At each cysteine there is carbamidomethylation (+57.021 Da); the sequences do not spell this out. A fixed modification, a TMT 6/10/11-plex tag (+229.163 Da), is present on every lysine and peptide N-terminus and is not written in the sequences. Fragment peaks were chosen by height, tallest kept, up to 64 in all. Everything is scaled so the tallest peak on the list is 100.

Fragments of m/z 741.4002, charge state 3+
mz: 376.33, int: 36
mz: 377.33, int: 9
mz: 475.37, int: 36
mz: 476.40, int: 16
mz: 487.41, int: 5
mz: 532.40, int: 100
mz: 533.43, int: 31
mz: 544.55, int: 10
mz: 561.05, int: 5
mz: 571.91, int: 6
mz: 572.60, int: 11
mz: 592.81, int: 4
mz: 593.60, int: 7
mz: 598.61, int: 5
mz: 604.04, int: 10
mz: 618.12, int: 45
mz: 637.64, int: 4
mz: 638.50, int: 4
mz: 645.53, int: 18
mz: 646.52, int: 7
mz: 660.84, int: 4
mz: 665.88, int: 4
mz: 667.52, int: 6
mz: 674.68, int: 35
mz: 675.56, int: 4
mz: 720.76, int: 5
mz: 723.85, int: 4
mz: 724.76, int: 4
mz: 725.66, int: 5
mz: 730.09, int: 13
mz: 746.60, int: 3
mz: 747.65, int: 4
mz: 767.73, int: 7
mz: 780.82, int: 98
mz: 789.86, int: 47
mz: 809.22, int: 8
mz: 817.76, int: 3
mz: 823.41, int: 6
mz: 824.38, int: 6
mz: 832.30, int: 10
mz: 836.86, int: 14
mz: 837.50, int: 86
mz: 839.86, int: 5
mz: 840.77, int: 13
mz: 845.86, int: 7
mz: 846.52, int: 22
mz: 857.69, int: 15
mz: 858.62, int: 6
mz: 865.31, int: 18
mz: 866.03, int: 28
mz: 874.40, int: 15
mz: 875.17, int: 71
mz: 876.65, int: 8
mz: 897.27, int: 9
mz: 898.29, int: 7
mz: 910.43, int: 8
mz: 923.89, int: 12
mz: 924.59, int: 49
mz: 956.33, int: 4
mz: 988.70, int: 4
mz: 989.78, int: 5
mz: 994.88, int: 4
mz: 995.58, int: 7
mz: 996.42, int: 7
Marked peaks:
* 376.33 = y1
* 377.33 = y1 iso1
* 475.37 = y2
* 532.40 = y3
* 533.43 = y3 iso1
* 544.55 = b7^2
* 618.12 = b8^2
* 645.53 = y4
* 646.52 = y4 iso1
* 674.68 = b9^2
* 730.09 = b10-H2O^2
* 746.60 = y5
* 789.86 = b11^2
* 832.30 = y12^2
* 836.86 = b12-H2O^2
* 874.40 = b13^2
* 923.89 = b14^2
* 988.70 = y7
Rank 1: DSQHFENFLETIGVK
Estimated probability: 0.99
Monoisotopic mass: 2221.1785 Da
Precursor error: +0.1 ppm
Share of listed intensity explained: 42%
Backbone bonds with an ion: 9 of 14
Protein's organism: Homo sapiens
Observed mass: 2221.179 Da
Stretches of unproven order: D1-Q3, H4-N7

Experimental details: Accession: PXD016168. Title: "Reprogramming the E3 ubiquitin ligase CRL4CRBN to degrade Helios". organism=Homo sapiens. Conditions of this sample: run type: fraction series; strain: Jurkat; material: cells; health: T-cell acute lymphoblastic leukemia cell line; time: 4 hours; tmt channels: vehicle (DMSO) x3, ALV1 1 µM, ALV2 1 µM; fraction: 21. Digestion protease: trypsin. Instrument used: Orbitrap Fusion Lumos. Fragmentation used: CID. Fragment tolerance: 0.5 m/z.